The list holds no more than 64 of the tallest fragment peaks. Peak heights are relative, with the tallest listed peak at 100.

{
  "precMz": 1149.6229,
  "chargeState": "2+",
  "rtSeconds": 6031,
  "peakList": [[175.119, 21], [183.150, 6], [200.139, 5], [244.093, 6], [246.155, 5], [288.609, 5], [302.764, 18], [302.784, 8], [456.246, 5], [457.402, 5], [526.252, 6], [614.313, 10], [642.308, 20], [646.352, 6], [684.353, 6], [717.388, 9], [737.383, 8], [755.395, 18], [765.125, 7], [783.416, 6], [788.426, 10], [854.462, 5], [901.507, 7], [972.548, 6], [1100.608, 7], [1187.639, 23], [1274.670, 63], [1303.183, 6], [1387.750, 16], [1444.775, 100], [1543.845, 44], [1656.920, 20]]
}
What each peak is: 175.119 y1; 246.155 y2; 646.352 y6; 717.388 y7; 788.426 y8; 901.507 y9; 972.548 y10; 1100.608 y12; 1187.639 y13; 1274.670 y14; 1387.750 y15; 1444.775 y16; 1543.845 y17; 1656.920 y18; 642.308 b7; 755.395 b8; 854.462 b9; 737.383 b8-18; 614.313 a7
Peptide candidates:
- AAAEEGLLVGISSGAALAAASELAR (confidence 99%)
PTMs: none
Molecular formula: C98H168N28O35
Monoisotopic mass: 2297.2227 Da
Neutral mass: 2297.231 Da

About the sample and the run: Conditions of this sample: organism: Homo sapiens (ancient); material: dental calculus; extract: demineralized, SP3 protein extraction. The proteins were cleaved with trypsin. The mass spectrometer was Q Exactive.